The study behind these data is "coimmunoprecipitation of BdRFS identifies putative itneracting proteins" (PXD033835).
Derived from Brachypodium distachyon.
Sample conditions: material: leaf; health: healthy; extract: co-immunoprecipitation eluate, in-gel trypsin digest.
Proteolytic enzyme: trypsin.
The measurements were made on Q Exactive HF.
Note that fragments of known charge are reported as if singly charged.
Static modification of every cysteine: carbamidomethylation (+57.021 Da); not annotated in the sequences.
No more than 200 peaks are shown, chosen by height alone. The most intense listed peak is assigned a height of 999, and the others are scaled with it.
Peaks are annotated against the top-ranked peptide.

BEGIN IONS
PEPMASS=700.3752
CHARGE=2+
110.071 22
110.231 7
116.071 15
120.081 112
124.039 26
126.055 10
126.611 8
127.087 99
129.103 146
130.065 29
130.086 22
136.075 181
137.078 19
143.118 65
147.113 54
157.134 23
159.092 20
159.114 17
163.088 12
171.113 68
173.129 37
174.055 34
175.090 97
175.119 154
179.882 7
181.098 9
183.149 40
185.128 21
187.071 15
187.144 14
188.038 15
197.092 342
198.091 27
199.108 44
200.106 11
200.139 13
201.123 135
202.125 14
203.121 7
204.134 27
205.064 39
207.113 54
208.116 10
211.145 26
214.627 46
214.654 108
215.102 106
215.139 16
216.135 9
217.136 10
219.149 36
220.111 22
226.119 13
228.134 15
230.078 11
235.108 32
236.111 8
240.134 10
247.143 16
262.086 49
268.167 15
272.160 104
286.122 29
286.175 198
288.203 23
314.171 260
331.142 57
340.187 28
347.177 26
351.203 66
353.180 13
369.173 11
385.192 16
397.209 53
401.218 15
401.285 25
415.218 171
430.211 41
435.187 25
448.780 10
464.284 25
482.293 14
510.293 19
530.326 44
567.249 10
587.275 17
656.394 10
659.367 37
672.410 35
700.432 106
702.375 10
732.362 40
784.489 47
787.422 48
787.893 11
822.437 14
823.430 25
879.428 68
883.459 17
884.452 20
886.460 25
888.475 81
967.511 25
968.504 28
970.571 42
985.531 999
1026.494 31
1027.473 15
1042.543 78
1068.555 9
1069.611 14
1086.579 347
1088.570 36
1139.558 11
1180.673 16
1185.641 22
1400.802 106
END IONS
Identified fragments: 175.119 [y1 +R], 288.203 [y2 +L], 401.285 [y3 +L], 530.326 [y4 +E], 659.367 [y5 +E], 787.422 [y6 +Q], 888.475 [y7 +T], 985.531 [y8 +P], 1086.579 [y9 +T], 1185.641 [y10 +V], 215.102 [b2 +(+42.01)-TA], 314.171 [b3 +V], 415.218 [b4 +T], 967.511 [y8-H2O], 968.504 [y8-NH3], 1068.555 [y9-H2O], 197.092 [b2-H2O], 397.209 [b4-H2O], 116.071 [a1], 286.175 [a3], 143.118 [internal AV-CO], 171.113 [internal AV], 173.129 [internal VT-CO], 181.098 [internal TP-H2O], 199.108 [internal TP], 201.123 [internal VT], 272.160 [internal AVT], 202.125 [internal VT isotope]
Best hit: (+42.01)-TAVTPTQEELLR
P(correct): 99%
PTMs: acetylation on the N-terminus
Elemental formula: C60H102N16O22
Monoisotopic mass: 1398.7355 Da
Share of listed intensity explained: 55%
Backbone bonds with an ion: 10 of 11
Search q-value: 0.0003
Protein: NAC-A/B domain-containing protein (LOC100821920, I1HK18)
Position in protein: 2-13
Protein's organism: Brachypodium distachyon